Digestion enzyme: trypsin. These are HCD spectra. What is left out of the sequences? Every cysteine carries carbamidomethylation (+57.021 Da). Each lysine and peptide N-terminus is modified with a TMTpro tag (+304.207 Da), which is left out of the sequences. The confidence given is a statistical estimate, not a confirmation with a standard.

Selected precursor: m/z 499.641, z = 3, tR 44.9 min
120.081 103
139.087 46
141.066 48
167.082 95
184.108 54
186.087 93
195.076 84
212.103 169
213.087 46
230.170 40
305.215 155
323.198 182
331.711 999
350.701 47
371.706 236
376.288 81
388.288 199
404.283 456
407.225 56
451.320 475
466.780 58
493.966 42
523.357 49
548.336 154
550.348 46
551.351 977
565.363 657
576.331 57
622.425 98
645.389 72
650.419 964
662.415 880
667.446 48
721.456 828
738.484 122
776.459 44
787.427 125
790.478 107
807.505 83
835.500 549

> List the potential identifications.
VFVANPNK
Match confidence: firm, 99%

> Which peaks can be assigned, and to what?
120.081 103 imm(F)
139.087 46 ?
141.066 48 ?
167.082 95 ?
184.108 54 int. NP-CO
186.087 93 int. AN
195.076 84 ?
212.103 169 int. NP
213.087 46 ?
230.170 40 ?
305.215 155 intact tag
323.198 182 y(3)-NH3++
331.711 999 y(3)++
350.701 47 ?
371.706 236 ?
376.288 81 a(1)
388.288 199 ?
404.283 456 b(1)
407.225 56 ?
451.320 475 y(1)
466.780 58 ?
493.966 42 p-NH3+++
523.357 49 a(2)
548.336 154 y(2)-NH3
550.348 46 ?
551.351 977 b(2)
565.363 657 y(2)
576.331 57 ?
622.425 98 a(3)
645.389 72 y(3)-NH3
650.419 964 b(3)
662.415 880 y(3)
667.446 48 ?
721.456 828 b(4)
738.484 122 ?
776.459 44 y(4)
787.427 125 ?
790.478 107 ?
807.505 83 a(5)
835.500 549 b(5)

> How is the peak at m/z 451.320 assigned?
At m/z 451.320 the ion is y(1), which denotes the last residue (K), charge 1+.

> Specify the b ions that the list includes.
b1, b2, b3, b4 and b5.

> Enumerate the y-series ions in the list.
y1, y2, y3 and y4.

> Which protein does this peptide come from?
Calcium-binding protein 39 (Cab39, Q06138), residues 280 to 287.